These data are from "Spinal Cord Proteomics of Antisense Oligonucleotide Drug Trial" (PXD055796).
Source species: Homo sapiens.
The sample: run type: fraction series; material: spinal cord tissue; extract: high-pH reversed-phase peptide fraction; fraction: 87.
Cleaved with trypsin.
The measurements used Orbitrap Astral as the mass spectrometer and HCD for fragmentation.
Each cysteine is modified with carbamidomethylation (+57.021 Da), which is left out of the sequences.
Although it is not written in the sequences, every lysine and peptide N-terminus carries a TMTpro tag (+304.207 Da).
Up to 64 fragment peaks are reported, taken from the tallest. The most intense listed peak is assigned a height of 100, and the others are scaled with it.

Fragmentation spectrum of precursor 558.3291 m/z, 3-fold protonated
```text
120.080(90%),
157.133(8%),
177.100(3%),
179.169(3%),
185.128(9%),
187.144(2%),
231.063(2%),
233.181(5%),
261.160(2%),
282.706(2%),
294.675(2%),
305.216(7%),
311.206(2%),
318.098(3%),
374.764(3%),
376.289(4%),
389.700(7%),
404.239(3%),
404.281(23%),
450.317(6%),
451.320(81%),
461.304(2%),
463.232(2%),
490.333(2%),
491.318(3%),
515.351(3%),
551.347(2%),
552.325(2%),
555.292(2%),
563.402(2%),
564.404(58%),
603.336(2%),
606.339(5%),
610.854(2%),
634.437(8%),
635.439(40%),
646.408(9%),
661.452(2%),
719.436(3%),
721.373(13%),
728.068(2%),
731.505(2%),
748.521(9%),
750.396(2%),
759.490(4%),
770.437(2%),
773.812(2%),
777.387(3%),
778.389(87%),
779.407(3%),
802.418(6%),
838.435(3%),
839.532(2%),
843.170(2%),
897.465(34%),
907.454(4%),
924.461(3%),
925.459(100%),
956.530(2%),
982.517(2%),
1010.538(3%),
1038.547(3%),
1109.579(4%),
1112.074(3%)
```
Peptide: VSDDGFIAIK (almost certain, 99%)
Mods: only the fixed ones; Calculated mass: 1671.9693 Da; Intensity explained: 83%; Measured neutral mass: 1671.965 Da
Marked peaks: 120.080 -> F immonium, 157.133 -> internal IA-CO, 185.128 -> internal IA, 231.063 -> internal DD, 261.160 -> internal FI, 282.706 -> y(2)++, 305.216 -> cleaved tag, 374.764 -> y(4)++, 376.289 -> a(1), 404.281 -> b(1), 451.320 -> y(1), 491.318 -> b(2), 552.325 -> parent-H2O+++, 564.404 -> y(2), 606.339 -> b(3), 635.439 -> y(3), 721.373 -> b(4), 731.505 -> y(4)-NH3, 748.521 -> y(4), 750.396 -> a(5), 778.389 -> b(5), 897.465 -> a(6), 907.454 -> b(6)-H2O, 925.459 -> b(6), 1038.547 -> b(7), 1109.579 -> b(8)